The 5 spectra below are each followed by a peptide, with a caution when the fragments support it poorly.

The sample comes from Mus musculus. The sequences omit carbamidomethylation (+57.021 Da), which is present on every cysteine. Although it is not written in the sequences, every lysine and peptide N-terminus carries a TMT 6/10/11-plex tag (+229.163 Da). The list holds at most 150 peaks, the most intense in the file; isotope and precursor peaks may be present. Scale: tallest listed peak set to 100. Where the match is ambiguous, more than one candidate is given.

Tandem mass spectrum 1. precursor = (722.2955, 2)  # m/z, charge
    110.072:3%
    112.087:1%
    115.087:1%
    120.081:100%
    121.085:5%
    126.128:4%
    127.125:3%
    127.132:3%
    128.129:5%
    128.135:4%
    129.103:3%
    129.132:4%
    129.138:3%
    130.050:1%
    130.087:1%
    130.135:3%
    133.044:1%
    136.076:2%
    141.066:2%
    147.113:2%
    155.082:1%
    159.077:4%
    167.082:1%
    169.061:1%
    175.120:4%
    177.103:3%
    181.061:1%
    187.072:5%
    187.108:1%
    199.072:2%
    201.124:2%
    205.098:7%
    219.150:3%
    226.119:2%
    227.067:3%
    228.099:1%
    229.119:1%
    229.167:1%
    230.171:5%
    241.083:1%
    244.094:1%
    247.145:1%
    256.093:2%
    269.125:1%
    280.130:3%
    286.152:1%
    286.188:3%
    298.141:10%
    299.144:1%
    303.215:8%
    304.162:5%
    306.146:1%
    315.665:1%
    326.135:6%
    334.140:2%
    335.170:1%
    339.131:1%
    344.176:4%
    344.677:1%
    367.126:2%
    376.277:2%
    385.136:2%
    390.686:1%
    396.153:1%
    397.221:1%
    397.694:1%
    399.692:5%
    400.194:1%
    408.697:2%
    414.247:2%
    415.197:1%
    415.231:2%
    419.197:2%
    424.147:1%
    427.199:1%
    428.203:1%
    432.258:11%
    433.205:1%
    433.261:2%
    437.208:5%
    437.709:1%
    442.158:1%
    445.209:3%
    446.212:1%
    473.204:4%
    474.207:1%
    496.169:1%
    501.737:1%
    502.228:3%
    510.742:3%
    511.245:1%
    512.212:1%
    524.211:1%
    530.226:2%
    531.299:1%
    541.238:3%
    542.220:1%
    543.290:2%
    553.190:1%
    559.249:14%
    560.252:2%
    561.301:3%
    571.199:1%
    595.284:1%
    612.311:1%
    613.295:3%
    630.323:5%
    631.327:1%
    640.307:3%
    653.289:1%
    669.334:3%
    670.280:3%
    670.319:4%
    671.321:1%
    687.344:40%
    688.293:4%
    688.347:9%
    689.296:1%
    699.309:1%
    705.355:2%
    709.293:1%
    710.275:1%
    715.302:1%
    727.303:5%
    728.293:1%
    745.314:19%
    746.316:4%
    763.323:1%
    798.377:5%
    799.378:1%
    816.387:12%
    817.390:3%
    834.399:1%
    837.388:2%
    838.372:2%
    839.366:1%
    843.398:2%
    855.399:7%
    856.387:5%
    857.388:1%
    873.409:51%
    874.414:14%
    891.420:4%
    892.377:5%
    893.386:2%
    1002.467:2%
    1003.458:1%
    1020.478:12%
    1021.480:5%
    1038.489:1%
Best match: Y(+79.97)S(+79.97)SREQER (confidence 65%) / Y(+79.97)SS(+79.97)REQER (confidence 30%)
The site of the modification is ambiguous.
Marked peaks (top candidate): 112.09 immonium R-NH3, 126.13 tag reporter, 127.13 tag reporter, 127.13 tag reporter, 128.13 tag reporter, 128.14 tag reporter, 129.13 tag reporter, 129.14 tag reporter, 130.14 tag reporter, 136.08 immonium Y, 175.12 y1, 230.17 tag ion, 286.15 y2-H2O, 304.16 y2, 415.20 y3-NH3, 437.21 y7-H3PO4^2+, 437.71 y7-H3PO4^2+ isotope, 442.16 b4^2+, 445.21 a1, 446.21 a1 isotope, 473.20 b1, 474.21 b1 isotope, 542.22 b2-H3PO4, 873.41 y7-H3PO4, 874.41 y7-H3PO4 isotope

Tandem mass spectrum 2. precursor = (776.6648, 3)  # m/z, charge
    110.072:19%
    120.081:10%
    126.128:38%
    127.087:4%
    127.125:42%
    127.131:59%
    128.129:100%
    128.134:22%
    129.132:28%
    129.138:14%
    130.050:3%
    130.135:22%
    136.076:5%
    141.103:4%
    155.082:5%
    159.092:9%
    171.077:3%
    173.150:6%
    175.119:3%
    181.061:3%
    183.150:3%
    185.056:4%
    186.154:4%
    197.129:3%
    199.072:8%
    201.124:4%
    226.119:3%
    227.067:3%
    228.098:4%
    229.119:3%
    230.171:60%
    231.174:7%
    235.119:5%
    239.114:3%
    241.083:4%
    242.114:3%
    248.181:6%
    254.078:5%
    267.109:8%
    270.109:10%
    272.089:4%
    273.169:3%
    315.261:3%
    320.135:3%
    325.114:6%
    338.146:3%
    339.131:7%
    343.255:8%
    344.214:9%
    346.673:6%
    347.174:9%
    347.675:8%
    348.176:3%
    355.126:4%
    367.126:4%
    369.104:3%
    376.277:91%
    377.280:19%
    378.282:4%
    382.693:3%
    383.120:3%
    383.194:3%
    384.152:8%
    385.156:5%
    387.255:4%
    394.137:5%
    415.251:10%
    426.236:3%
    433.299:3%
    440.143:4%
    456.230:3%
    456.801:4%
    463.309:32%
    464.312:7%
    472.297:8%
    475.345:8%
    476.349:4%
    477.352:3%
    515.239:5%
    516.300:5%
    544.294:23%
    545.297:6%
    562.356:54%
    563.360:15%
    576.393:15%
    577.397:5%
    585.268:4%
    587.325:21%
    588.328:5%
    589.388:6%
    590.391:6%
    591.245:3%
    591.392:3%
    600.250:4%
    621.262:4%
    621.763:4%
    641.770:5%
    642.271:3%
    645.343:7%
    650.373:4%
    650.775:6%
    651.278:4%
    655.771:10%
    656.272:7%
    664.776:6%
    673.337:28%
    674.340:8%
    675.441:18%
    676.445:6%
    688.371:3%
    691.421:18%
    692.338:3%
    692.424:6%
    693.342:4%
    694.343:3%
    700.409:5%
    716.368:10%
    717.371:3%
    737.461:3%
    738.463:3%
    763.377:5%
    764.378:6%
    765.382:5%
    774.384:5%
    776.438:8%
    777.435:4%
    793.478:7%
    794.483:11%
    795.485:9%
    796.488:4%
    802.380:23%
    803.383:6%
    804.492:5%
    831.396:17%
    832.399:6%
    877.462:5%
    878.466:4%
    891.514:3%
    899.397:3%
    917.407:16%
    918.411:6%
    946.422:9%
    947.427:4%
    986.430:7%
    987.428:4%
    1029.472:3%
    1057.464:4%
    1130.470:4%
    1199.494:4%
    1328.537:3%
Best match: NAEEEDS(+79.97)AS(+79.97)DSELWK (confidence 45%) / NAEEEDS(+79.97)ASDS(+79.97)ELWK (confidence 35%) / NAEEEDSAS(+79.97)DS(+79.97)ELWK (confidence 20%)
The site of the modification is ambiguous.
Marked peaks (top candidate): 126.13 tag reporter, 127.13 tag reporter, 127.13 tag reporter, 128.13 tag reporter, 128.13 tag reporter, 129.13 tag reporter, 129.14 tag reporter, 130.14 tag reporter, 159.09 immonium W, 230.17 tag ion, 231.17 tag ion isotope, 273.17 y2-NH3^2+, 344.21 b1, 376.28 y1, 377.28 y1 isotope, 378.28 y1 2nd isotope, 387.26 a2, 415.25 b2, 516.30 a3, 544.29 b3, 545.30 b3 isotope, 562.36 y2, 563.36 y2 isotope, 645.34 a4, 673.34 b4, 674.34 b4 isotope, 675.44 y3, 676.45 y3 isotope, 774.38 a5, 802.38 b5, 803.38 b5 isotope, 804.49 y4, 891.51 y5, 899.40 b6-H2O, 917.41 b6, 918.41 b6 isotope, 986.43 b7-H3PO4, 987.43 b7-H3PO4 isotope, 1057.46 b8-H3PO4

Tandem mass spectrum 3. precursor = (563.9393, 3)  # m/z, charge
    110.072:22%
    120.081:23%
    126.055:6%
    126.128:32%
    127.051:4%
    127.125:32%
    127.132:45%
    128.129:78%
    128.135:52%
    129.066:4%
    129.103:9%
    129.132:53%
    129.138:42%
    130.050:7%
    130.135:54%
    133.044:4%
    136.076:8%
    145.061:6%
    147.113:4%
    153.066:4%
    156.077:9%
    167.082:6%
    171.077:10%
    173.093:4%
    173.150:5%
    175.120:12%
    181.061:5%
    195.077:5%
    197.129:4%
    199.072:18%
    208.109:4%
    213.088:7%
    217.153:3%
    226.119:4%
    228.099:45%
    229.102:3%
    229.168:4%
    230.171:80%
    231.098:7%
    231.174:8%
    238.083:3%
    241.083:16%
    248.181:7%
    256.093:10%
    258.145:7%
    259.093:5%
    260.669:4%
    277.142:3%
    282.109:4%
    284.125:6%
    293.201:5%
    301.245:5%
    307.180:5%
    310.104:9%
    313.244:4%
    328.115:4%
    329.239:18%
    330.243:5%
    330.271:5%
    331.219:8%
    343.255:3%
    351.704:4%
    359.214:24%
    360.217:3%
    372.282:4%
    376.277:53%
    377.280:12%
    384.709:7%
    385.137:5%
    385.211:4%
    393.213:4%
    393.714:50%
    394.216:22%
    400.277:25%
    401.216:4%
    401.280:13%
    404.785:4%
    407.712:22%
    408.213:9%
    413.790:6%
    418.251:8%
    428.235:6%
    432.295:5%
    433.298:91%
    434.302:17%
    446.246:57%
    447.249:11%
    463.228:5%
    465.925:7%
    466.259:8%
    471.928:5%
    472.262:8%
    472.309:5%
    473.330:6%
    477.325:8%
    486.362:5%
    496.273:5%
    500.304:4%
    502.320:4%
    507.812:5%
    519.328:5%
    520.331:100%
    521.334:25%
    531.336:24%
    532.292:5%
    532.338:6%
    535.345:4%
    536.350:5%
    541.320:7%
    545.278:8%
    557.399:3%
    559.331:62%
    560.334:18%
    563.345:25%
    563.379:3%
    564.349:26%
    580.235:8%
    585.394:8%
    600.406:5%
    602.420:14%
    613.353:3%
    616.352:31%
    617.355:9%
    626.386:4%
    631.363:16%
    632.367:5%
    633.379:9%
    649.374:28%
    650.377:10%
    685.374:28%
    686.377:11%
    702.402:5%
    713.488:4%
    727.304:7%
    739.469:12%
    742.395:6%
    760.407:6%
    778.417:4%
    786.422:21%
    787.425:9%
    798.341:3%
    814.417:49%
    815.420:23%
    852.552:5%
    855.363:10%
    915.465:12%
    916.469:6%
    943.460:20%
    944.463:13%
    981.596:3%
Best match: ESLGS(+79.97)EEESGK (confidence 99%)
Explained intensity: 61%
Bonds covered: 9 of 10
Marked peaks: 126.13 tag reporter, 127.05 int. SG-H2O, 127.13 tag reporter, 127.13 tag reporter, 128.13 tag reporter, 128.14 tag reporter, 129.13 tag reporter, 129.14 tag reporter, 130.14 tag reporter, 145.06 int. SG, 217.15 y2^2+, 230.17 tag ion, 231.10 int. EE-CO, 231.17 tag ion isotope, 241.08 int. EE-H2O, 258.15 int. SLG, 259.09 int. EE, 260.67 y3^2+, 331.22 a1, 359.21 b1, 360.22 b1 isotope, 376.28 y1, 377.28 y1 isotope, 418.25 a2, 428.24 b2-H2O, 433.30 y2, 434.30 y2 isotope, 446.25 b2, 447.25 b2 isotope, 502.32 y3-H2O, 520.33 y3, 521.33 y3 isotope, 531.34 a3, 532.34 a3 isotope, 541.32 b3-H2O, 559.33 b3, 560.33 b3 isotope, 616.35 b4, 617.36 b4 isotope, 631.36 y4-H2O, 632.37 y4-H2O isotope, 649.37 y4, 650.38 y4 isotope, 685.37 b5-H3PO4, 686.38 b5-H3PO4 isotope, 760.41 y5-H2O, 778.42 y5, 814.42 b6-H3PO4, 815.42 b6-H3PO4 isotope, 943.46 b7-H3PO4, 944.46 b7-H3PO4 isotope

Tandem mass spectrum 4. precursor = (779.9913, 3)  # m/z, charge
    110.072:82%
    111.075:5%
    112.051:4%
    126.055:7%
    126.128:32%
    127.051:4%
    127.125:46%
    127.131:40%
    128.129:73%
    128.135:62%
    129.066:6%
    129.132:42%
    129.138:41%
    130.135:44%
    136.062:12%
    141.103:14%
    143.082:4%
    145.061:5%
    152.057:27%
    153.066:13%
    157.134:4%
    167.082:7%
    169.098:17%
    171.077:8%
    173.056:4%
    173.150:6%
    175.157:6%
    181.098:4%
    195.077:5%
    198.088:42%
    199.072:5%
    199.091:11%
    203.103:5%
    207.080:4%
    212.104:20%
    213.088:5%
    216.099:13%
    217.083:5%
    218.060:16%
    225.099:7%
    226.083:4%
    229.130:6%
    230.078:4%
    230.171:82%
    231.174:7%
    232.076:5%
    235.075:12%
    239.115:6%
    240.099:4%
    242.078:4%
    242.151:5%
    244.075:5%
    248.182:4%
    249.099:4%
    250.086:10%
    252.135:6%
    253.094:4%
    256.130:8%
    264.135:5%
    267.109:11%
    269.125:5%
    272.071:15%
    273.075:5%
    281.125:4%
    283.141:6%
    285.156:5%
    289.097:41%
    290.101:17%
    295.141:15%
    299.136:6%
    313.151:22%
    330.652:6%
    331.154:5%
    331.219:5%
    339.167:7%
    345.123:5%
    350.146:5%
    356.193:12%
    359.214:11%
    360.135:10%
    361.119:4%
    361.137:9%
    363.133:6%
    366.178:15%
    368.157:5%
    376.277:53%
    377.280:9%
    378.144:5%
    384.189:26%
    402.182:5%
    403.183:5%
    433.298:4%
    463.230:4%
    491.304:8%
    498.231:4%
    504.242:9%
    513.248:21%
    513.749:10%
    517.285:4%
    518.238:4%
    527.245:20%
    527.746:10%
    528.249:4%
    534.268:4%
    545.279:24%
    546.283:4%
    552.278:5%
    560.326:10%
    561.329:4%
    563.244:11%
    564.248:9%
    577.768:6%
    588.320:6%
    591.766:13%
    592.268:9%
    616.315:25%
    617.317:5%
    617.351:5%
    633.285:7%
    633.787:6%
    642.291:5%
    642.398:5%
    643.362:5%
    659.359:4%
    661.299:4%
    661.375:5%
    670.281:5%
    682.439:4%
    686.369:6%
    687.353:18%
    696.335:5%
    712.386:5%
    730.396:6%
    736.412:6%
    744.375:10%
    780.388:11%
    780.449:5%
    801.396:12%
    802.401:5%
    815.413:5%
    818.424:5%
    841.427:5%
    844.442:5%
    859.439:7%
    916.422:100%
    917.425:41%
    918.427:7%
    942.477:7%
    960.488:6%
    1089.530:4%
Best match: EGEAAGGDHETES(+79.97)TS(+79.97)DK (confidence 60%) / EGEAAGGDHETES(+79.97)T(+79.97)SDK (confidence 15%) / EGEAAGGDHET(+79.97)ESTS(+79.97)DK (confidence 15%)
The site of the modification is ambiguous.
Marked peaks (top candidate): 110.07 immonium H, 111.08 immonium H isotope, 126.13 tag reporter, 127.13 tag reporter, 127.13 tag reporter, 128.13 tag reporter, 128.14 tag reporter, 129.13 tag reporter, 129.14 tag reporter, 130.14 tag reporter, 230.08 int. GGD, 230.17 tag ion, 231.17 tag ion isotope, 331.22 a1, 350.15 int. HET-H2O, 359.21 b1, 368.16 int. HET, 376.28 y1, 377.28 y1 isotope, 491.30 y2, 517.29 a3, 518.24 b9-H2O^2+, 527.25 b9^2+, 527.75 b9^2+ isotope, 528.25 b9^2+ 2nd isotope, 545.28 b3, 546.28 b3 isotope, 560.33 y3-H3PO4, 561.33 y3-H3PO4 isotope, 588.32 a4, 591.77 b10^2+, 592.27 b10^2+ isotope, 616.32 b4, 617.32 b4 isotope, 633.29 b11-H2O^2+, 633.79 b11-H2O^2+ isotope, 642.29 b11^2+, 659.36 a5, 661.38 y4-H3PO4, 687.35 b5, 744.38 b6, 801.40 b7, 802.40 b7 isotope, 916.42 b8, 917.43 b8 isotope, 918.43 b8 2nd isotope

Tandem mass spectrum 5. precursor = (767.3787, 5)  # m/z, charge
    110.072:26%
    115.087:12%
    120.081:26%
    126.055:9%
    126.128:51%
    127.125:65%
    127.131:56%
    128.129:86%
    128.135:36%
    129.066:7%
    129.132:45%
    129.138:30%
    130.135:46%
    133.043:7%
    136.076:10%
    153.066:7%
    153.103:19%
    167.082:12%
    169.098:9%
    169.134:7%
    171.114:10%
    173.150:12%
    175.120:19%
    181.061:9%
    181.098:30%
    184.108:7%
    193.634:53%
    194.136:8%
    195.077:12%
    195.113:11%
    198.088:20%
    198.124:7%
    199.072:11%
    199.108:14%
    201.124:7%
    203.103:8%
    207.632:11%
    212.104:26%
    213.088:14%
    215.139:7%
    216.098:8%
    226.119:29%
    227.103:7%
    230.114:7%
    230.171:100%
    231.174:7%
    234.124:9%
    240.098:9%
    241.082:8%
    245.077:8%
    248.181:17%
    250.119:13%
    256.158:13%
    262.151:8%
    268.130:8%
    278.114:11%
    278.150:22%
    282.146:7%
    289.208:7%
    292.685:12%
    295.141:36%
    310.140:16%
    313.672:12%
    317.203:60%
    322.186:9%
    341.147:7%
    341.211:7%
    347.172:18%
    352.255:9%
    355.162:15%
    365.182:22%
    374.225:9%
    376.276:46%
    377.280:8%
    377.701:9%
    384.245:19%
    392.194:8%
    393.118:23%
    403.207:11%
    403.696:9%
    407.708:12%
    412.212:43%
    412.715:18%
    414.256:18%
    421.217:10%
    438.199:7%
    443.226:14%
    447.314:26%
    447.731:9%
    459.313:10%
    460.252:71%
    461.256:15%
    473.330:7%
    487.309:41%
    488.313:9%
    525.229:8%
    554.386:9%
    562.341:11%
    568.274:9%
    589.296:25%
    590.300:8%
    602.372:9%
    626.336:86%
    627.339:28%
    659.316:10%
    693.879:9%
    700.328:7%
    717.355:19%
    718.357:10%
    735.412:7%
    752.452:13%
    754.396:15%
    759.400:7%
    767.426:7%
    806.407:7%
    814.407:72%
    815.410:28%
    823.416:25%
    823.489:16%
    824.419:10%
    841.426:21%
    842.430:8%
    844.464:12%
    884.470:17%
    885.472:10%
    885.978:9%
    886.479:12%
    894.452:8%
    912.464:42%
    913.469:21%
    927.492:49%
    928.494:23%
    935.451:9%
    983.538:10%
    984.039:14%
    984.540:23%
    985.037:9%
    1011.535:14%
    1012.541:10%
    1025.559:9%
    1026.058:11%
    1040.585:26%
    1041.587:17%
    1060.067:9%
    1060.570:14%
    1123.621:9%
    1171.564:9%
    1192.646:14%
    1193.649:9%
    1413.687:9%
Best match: no peptide assigned